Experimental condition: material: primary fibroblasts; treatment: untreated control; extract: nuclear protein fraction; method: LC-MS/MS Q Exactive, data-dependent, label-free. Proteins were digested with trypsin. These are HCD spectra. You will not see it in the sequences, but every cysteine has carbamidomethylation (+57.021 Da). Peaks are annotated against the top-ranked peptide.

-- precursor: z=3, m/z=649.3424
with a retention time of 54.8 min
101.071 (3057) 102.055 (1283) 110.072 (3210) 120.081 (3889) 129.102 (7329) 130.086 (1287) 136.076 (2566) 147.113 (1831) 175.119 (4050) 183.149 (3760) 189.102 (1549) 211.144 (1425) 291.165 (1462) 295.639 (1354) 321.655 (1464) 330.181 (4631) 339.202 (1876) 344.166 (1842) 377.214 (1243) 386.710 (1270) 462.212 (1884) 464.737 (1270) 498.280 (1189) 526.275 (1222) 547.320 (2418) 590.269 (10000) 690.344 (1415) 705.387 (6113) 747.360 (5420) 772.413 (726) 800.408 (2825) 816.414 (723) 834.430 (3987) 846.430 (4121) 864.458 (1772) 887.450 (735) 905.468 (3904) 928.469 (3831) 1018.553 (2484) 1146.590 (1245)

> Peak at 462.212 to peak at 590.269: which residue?
Here the gap is 128.057, a match for glutamine (Q) with its residue mass of 128.059.

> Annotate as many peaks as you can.
ion	m/z
y1 +R	175.12
y3 +TT	377.21
y5 +GI	547.32
y7 +GT	705.39
y8 +E	834.43
y9 +A	905.47
y10 +I	1018.55
b4	462.21
b5 +Q	590.27
b5^2	295.64
b6^2 +P	344.17
b7 +I	800.41
b8 +Q	928.47
b8^2	464.74
y9-H2O	887.45
b5-CH4SO	526.28
a7	772.41
internal PI-CO	183.15
internal PI	211.14
internal QPI	339.20
imm. Q	101.07
imm. E	102.06

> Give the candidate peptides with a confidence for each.
RASM[Oxidation]QPIQIAEGTGITTR
Posterior probability: 99%
Also possible: none found

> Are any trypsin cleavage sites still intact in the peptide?
Yes: after R1 (1 in all).